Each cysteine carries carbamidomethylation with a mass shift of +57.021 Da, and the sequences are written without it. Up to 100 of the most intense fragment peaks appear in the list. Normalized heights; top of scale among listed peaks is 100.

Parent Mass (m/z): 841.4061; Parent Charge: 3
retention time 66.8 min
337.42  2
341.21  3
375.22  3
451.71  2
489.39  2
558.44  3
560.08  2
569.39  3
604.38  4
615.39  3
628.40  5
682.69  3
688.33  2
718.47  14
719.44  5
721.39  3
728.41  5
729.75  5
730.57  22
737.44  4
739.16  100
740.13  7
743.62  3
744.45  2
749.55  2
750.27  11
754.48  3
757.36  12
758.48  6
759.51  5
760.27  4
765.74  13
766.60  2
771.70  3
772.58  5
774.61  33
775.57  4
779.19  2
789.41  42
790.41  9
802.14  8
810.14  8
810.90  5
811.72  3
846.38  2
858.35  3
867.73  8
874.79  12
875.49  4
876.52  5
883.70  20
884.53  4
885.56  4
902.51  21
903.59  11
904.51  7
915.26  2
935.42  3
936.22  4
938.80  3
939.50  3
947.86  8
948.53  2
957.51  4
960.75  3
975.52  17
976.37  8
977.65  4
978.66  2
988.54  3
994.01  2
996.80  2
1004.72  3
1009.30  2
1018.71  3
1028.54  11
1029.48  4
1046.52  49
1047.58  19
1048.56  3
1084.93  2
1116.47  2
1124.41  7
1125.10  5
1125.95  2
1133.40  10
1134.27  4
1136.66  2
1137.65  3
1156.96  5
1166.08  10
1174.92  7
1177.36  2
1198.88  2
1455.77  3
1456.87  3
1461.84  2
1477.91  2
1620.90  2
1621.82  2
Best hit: GLSPCLEFAAPENSFIANDNTVR [0.99]
Monoisotopic mass: 2521.1907 Da | Intensity explained: 62% | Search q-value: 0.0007 | Stretches of unproven order: G1-S3, P4-C5, F8-A9, P11-N13, T21-R23
Peaks accounted for: y3 (375.22), y4 (489.39), y5 (604.38), b6 (628.40), y6 (718.47), y6 isotope (719.44), b14++ (737.44), y13++ (739.16), b7 (757.36), b7 isotope (758.48), y14-H2O++ or y14-NH3++ (765.74), y14++ (774.61), y7 (789.41), y7 isotope (790.41), b15-H2O++ (802.14), y16-H2O++ or y16-NH3++ (874.79), y16++ (883.70), y8 (902.51), y8 isotope (903.59), b9-H2O (957.51), b9 (975.52), b9 isotope (976.37), y18++ (1004.72), b10-H2O (1028.54), b10-H2O isotope (1029.48), b10 (1046.52), b10 isotope (1047.58), y20++ (1133.40), y10 (1136.66), b15 (1620.90), b15 isotope (1621.82)

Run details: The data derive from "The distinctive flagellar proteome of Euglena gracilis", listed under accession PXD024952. The sample was obtained from Euglena gracilis. Recorded for this sample: strain: Z1; medium: Hutner's medium; material: flagellar fraction. enzyme=trypsin. The peptide ions were fragmented by CID; the mass spectrometer was LTQ Orbitrap Velos. Fragment tolerance: 0.5 m/z.